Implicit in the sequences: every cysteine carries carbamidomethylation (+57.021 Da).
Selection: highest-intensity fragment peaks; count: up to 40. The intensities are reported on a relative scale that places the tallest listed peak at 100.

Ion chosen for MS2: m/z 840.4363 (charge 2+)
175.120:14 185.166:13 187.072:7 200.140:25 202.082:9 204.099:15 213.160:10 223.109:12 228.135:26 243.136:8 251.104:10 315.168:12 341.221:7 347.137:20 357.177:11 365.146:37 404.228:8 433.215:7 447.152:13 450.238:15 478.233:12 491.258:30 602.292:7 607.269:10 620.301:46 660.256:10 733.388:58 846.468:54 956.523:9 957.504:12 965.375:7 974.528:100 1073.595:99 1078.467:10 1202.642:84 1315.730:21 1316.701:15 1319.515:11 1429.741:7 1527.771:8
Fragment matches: 974.528 = y8, 1073.595 = y9, 1202.642 = y10, 733.388 = y6, 846.468 = y7, 620.301 = y5, 365.146 = b3, 491.258 = y4, 228.135 = NL internal, 200.140 = NL-CO internal, 1315.730 = y11, 347.137 = b3-H2O, 450.238 = a4, 175.120 = y1, 315.168 = SNL internal, 478.233 = b4, 957.504 = y8-NH3, 223.109 = a2, 357.177 = NLE internal, 607.269 = b5, 251.104 = b2, 956.523 = y8-H2O, 202.082 = SN internal, 243.136 = LE internal, 404.228 = y3, 602.292 = y5-H2O, 341.221 = VQL internal, 1429.741 = y12
Putative peptide: YSNLEVQLIESTQR, probability 0.99
Modifications: none; Molecular formula: C72H118N20O26; Calculated monoisotopic mass: 1678.8526 Da; Precursor error: +3.2 ppm; Intensity explained: 86%; Bonds covered: 11 of 13; Precursor neutral mass: 1678.858 Da; Order not fixed by the main ion series: Y1-S2, T12-Q13

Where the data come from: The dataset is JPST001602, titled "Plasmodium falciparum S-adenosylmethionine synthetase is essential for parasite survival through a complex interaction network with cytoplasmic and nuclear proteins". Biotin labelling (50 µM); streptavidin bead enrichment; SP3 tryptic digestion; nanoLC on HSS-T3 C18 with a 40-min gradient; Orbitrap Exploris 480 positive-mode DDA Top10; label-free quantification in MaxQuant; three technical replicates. The proteins had been digested by trypsin. Fragmentation method: HCD.